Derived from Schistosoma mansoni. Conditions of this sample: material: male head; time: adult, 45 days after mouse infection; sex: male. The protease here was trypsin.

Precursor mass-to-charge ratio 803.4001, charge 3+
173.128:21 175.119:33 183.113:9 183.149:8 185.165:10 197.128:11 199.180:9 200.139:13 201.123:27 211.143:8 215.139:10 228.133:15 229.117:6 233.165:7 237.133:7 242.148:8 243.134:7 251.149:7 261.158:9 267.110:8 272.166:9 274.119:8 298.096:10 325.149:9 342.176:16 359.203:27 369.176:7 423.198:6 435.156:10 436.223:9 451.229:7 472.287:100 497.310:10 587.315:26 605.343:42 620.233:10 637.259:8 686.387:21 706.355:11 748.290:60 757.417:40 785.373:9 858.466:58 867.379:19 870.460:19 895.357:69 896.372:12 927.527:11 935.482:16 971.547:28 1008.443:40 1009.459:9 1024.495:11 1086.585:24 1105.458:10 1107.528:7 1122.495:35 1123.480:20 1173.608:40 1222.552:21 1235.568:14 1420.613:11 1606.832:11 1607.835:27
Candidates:
1. C[+57.0215]HHNAQFLNLSDITAVDIPSR [99%]
PTMs: carbamidomethylation on C1 | Chemical formula: C103H162N32O33S | Calculated mass: 2407.1703 Da | Bonds covered: 17 of 20 | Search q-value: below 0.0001 | Taxon: Schistosoma mansoni | Measured neutral mass: 2407.178 Da | Stretches of unproven order: C1-H2, N4-A5, P19-S20
What each peak is: int(LS-28) 173.128, y1 175.119, int(LS-18) 183.113, int(IP-28) 183.149, int(IT-18) 197.128, int(LS) 201.123, int(IP) 211.143, int(IT) 215.139, y4-17^2 228.133, int(DI) 229.117, int(FL-28) 233.165, int(FL) 261.158, b2 298.096, y3-17 342.176, y3 359.203, b3 435.156, y4 472.287, y5 587.315, b5 620.233, y6 686.387, b6 748.290, y7 757.417, y8 858.466, b7 895.357, y9 971.547, b8 1008.443, y10 1086.585, b9-17 1105.458, b9 1122.495, y11 1173.608, b10 1235.568, b12-17 1420.613